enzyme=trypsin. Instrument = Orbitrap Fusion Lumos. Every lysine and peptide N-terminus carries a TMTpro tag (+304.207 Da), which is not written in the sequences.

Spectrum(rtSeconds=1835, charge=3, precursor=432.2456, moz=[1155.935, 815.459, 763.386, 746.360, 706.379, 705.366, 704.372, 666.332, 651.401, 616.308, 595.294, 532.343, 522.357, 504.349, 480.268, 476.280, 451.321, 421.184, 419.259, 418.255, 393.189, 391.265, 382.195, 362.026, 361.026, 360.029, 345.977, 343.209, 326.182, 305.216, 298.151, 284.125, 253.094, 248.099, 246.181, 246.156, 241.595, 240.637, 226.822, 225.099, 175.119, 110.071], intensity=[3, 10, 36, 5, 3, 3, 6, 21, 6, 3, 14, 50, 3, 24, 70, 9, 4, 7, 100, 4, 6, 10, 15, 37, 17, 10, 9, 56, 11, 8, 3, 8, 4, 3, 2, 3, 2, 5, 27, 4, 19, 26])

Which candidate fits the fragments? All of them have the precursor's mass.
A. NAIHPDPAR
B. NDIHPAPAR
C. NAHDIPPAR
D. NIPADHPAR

Candidate D.

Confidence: 99%
Peak identities: y1 175.119 | y2 246.156 | y3 343.209 | y4 480.268 | y4^2 240.637 | y5 595.294 | y5^2 298.151 | y6 666.332 | y7 763.386 | y7^2 382.195 | b1 419.259 | b2 532.343 | b5 815.459 | y3-17 326.182 | y7-17 746.360 | a1 391.265 | a2 504.349 | internal-DH-28 225.099 | internal-DH 253.094 | internal-PAD 284.125 | internal-PADH 421.184 | immonium H 110.071 | cleaved tag 305.216